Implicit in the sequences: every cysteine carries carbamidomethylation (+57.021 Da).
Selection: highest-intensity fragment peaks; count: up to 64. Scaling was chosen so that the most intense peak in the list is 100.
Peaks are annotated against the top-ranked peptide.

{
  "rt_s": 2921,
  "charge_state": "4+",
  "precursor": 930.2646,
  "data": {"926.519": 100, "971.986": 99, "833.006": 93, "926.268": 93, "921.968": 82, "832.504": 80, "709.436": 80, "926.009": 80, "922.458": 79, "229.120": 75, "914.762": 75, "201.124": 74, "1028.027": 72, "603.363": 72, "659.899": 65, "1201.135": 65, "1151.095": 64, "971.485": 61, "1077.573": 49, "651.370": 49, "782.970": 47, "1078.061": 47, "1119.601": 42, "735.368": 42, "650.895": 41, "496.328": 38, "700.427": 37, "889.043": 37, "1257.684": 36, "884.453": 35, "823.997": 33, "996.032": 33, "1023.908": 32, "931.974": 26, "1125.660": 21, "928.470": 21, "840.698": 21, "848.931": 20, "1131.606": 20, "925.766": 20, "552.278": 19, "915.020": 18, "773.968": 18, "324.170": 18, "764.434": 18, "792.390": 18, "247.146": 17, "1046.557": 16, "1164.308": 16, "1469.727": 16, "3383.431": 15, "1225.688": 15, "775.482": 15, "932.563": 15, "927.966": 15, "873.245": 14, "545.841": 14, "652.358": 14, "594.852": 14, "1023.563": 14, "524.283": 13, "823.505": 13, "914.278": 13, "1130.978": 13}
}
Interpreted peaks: 496.33 y4, 1469.73 y12, 735.37 y12^2+, 792.39 y13^2+ +N, 848.93 y14^2+ +L, 884.45 y15^2+ +A, 927.97 y16^2+ +S, 971.49 y17^2+ +S, 1028.03 y18^2+ +L, 1151.10 y20^2+ +FV, 229.12 b2 +EV, 552.28 b5 +VSH, 764.43 b7 +VI, 603.36 b11^2+, 659.90 b12^2+ +I, 709.44 b13^2+ +V, 782.97 b14^2+ +F, 832.50 b15^2+ +V, 889.04 b16^2+ +L, 932.56 b17^2+ +S, 996.03 y18-64^2+, 650.90 b12-18^2+, 700.43 b13-18^2+, 773.97 b14-18^2+, 823.51 b15-18^2+, 824.00 b15-17^2+, 201.12 a2, 524.28 a5, 925.77 p-18^4+, 926.01 p-17^4+, 247.15 internal VF, 324.17 internal VSH, 833.01 b15^2+ M+1, 926.27 p-17^4+ M+1, 926.52 p-17^4+ M+2, 928.47 y16^2+ M+1, 971.99 y17^2+ M+1
Possible sequences:
- EVVSHVIKQGKIVFVLSSALNPWNKEM[Oxidation]GDHLVK (strong, 90%)
Molecular formula: C169H273N45O47S; Calculated monoisotopic mass: 3717.0076 Da; Error: +5.8 ppm; Matched intensity: 67%; Cleavages seen: 15 of 32; Protein: 4-hydroxyphenylpyruvate dioxygenase (HPD, P32754); Taxon: Homo sapiens; Observed mass: 3717.029 Da

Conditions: The sample was prepared from Homo sapiens. Proteins were cut into peptides with trypsin. Ions fragmented via HCD.